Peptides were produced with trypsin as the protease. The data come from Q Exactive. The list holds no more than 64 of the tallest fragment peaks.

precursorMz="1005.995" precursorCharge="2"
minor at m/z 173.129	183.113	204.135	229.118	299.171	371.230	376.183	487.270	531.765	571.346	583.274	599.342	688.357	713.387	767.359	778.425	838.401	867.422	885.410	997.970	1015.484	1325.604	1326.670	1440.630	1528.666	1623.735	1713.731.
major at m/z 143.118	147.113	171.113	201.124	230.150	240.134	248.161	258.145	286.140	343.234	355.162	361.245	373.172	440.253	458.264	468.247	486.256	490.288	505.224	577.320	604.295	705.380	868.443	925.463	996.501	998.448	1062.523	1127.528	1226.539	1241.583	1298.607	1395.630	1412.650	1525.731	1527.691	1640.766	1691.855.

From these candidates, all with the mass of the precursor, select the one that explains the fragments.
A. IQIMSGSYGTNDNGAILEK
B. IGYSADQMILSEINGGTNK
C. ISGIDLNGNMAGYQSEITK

C (ISGIDLNGNMAGYQSEITK). Totals of matched b and y ions: 5 for A, 2 for B and 21 for C.

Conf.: very high, 99%
Fragment matches: GI-CO internal (143.12), y_1 (147.11), GI internal (171.11), a_2 (173.13), b_2-H2O (183.11), b_2 (201.12), ID internal (229.12), a_3 (230.15), b_3-H2O (240.13), y_2 (248.16), b_3 (258.15), GID internal (286.14), y_3-H2O (343.23), y_3 (361.25), b_4 (371.23), SGID internal (373.17), a_5 (458.26), b_5-H2O (468.25), b_5 (486.26), y_4 (490.29), a_6 (571.35), y_5 (577.32), b_6 (599.34), y_6-NH3 (688.36), y_6 (705.38), b_7 (713.39), b_9-NH3 (867.42), y_7 (868.44), y_8 (925.46), y_9 (996.50), b_10 (1015.48), y_11 (1241.58), y_12 (1298.61), y_13-NH3 (1395.63), y_13 (1412.65), y_14 (1525.73), y_15-NH3 (1623.74), y_15 (1640.77)